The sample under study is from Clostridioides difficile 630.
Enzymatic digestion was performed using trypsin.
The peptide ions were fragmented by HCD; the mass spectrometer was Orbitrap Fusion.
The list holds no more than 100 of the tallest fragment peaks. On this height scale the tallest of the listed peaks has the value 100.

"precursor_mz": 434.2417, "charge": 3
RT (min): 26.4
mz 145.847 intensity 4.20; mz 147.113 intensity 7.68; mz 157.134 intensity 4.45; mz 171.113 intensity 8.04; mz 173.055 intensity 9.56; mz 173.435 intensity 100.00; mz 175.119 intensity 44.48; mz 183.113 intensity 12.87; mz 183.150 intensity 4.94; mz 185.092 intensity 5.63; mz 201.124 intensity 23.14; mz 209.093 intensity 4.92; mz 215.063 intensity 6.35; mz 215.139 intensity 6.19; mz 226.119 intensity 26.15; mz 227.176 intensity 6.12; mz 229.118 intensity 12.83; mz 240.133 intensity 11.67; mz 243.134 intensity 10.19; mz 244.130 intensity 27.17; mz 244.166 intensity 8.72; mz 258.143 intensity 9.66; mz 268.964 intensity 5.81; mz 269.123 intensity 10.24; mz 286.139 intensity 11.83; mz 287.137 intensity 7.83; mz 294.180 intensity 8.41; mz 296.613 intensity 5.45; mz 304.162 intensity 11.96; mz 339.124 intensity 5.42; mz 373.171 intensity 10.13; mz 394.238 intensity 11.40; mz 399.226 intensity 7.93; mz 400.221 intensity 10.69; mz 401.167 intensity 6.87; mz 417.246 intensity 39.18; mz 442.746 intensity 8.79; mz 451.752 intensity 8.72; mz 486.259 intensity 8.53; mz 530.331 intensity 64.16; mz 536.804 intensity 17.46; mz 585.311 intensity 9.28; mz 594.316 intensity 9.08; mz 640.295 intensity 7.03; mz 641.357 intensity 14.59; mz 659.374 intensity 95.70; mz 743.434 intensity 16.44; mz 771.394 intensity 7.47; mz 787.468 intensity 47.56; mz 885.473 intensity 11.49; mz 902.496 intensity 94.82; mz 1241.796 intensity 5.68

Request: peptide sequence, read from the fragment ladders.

A neutral mass of 1299.703 Da follows from the precursor at m/z 434.2417 with charge 3+.

y-ion series, C-terminus onward, starting at 19.018 (water plus a proton):
y1 175.119: +156.101 = R
y2 304.162: +129.043 = possibly E
y3 417.246: +113.084 = L/I
y4 530.331: +113.085 = L/I
y5 659.374: +129.043 = E
y6 787.468: +128.094 = K
y7 902.496: +115.028 = D
Last y ion to whole peptide (MH+): 398.21 = residues not identified by this step

b ladder, read from the N-terminal end, beginning with a proton (1.007):
b2 229.118: +228.111 = tentatively D + L/I, or E + V, or M + P, order unknown
b3 286.139: +57.021 = G
b4 399.226: +113.087 = L/I
b(n) 771.394: +372.168 = possibly W + W

Result: [228.111 Da]GLDKELL[129.043 Da]R, incomplete where a mass is shown. Read L as L or I.

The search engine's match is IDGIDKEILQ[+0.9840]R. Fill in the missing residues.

ID accounts for the 228.111 gap (calc. 228.111).
Q[+0.9840] accounts for the 129.043 gap (calc. 129.043).
The peptide's calculated mass is 1299.703 Da.

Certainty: 0.99
Assignments: 659.374 is y5, 902.496 is y7, 530.331 is y4, 787.468 is y6, 175.119 is y1, 417.246 is y3, 244.130 is int(DK), 201.124 is a2, 536.804 is y9 2+, 641.357 is y5-H2O, 229.118 is b2, 304.162 is y2, 286.139 is b3, 885.473 is y7-NH3, 394.238 is y6 2+, 400.221 is y3-NH3, 243.134 is int(EI), 373.171 is int(DKE), 258.143 is a3, 173.055 is int(DG), 585.311 is y10-H2O 2+, 594.316 is y10 2+, 451.752 is y7 2+, 486.259 is int(IDKE), 171.113 is int(GI), 399.226 is b4, 287.137 is y2-NH3, 771.394 is b7, 401.167 is int(DGID), 215.139 is int(EI-CO), 227.176 is int(IL)